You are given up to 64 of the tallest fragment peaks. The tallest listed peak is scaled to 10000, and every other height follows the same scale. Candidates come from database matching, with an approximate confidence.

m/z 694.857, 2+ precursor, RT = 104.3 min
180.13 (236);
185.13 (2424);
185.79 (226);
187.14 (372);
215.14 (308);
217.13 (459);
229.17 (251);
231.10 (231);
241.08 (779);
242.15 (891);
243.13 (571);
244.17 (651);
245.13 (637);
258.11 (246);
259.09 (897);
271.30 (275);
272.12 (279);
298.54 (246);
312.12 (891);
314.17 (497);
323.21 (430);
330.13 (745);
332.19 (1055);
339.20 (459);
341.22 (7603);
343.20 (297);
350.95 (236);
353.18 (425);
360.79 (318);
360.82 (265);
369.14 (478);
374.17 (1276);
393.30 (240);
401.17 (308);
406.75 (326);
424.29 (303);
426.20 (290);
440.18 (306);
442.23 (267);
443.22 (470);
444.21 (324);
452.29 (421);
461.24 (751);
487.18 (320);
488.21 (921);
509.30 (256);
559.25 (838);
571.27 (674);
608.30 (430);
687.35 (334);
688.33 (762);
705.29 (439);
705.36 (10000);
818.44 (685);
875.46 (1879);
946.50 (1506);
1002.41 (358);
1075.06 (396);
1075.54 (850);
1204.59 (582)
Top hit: ALEEAGIPFENAK, probability 0.99
Mods: none
Elemental formula: C62H97N15O21
Matched intensity: 66%
Species: Chlorobaculum tepidum
Neutral mass: 1387.699 Da
Fragment assignments: [(332.19, "y3"), (461.24, "y4"), (608.30, "y5"), (705.36, "y6"), (353.18, "y6^2"), (818.44, "y7"), (875.46, "y8"), (946.50, "y9"), (1075.54, "y10"), (1204.59, "y11"), (185.13, "b2"), (314.17, "b3"), (571.27, "b6"), (444.21, "y4-NH3"), (687.35, "y6-H2O"), (688.33, "y6-NH3"), (215.14, "internal LE-CO"), (217.13, "internal PF-CO"), (231.10, "internal EE-CO"), (241.08, "internal EE-H2O"), (242.15, "internal AGI"), (243.13, "internal LE"), (245.13, "internal PF"), (258.11, "internal EAG"), (259.09, "internal EE"), (312.12, "internal EEA-H2O"), (330.13, "internal EEA"), (339.20, "internal AGIP"), (374.17, "internal PFE"), (488.21, "internal PFEN"), (559.25, "internal PFENA")]

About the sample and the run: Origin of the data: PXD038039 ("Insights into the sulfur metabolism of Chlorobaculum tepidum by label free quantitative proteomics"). The sample under study is from Chlorobaculum tepidum TLS. The digest was prepared with trypsin. Precursors were fragmented using HCD.